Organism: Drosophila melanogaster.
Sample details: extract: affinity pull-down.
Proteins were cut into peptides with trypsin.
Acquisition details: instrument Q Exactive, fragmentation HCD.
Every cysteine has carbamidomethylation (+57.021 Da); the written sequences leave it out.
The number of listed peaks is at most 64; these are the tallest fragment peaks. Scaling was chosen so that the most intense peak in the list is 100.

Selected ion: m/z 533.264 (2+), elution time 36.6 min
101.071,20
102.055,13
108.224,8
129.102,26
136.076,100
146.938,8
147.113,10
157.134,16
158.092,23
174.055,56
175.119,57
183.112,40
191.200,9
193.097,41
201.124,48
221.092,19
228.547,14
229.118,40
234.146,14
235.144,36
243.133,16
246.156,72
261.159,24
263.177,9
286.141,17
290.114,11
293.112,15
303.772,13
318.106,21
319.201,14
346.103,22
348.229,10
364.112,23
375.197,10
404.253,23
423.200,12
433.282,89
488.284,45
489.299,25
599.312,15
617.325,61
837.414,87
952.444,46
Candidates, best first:
1) LDGYELEAR | confident
Molecular formula: C46H72N12O17; Intensity explained: 57%; Backbone bonds with an ion: 8 of 8; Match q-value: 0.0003; From protein: Apolipophorins (apolpp, Q9V496); Position in protein: 1940-1948
Fragment annotation: immonium Y (136.076), y(7) (837.414), y(2) (246.156), y(5) (617.325), y(1) (175.119), a(2) (201.124), y(8) (952.444), y(4) (488.284), int GY-28 (193.097), b(2) (229.118), y(1)-17 (158.092), int GY (221.092), b(3) (286.141), int EL (243.133), int YE (293.112), y(5)-18 (599.312), immonium E (102.055), y(3) (375.197)